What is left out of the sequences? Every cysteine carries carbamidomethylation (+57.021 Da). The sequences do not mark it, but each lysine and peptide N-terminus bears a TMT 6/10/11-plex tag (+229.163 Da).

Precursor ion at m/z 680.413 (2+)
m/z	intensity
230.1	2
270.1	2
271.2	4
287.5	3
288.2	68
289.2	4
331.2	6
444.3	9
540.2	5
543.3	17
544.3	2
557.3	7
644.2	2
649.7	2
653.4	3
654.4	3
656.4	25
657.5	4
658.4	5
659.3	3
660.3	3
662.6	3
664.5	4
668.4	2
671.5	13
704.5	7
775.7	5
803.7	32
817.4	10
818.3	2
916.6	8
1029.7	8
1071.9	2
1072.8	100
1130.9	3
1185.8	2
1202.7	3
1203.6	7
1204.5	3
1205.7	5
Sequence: TLVLFPGDLR
P(correct): 99%
Molecular formula: C61[13C]4H107N14[15N]O16; Calculated monoisotopic mass: 1358.8125 Da; Matched intensity: 82%; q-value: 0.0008; Species: Homo sapiens; Precursor neutral mass: 1358.811 Da; Specificity: one end was not made by the enzyme; Order not shown by the fragments: P6-D8
Annotation: y2-NH3 (271.2) | y2 (288.2) | b1 (331.2) | b2 (444.3) | y5-NH3 (540.2) | b3 (543.3) | b3 iso1 (544.3) | y5 (557.3) | b4 (656.4) | b4 iso1 (657.5) | prec-H2O++ (671.5) | y6 (704.5) | b5 (803.7) | y7 (817.4) | y7 iso1 (818.3) | y8 (916.6) | y9 (1029.7) | b8 (1072.8) | b9 (1185.8)

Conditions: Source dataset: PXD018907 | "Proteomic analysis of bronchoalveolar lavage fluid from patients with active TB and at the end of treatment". The sample was obtained from Homo sapiens. Sample details: material: bronchoalveolar lavage fluid supernatant; mixed groups: active TB pretreatment and end of treatment in one TMT set; extract: albumin and IgG depleted, C18 StageTip fractionated peptides; fraction: fraction 7. The peptides result from digestion with trypsin. Instrument = Orbitrap Fusion Lumos; fragmentation = CID. Fragments were measured at unit resolution, so match them within 0.5 m/z.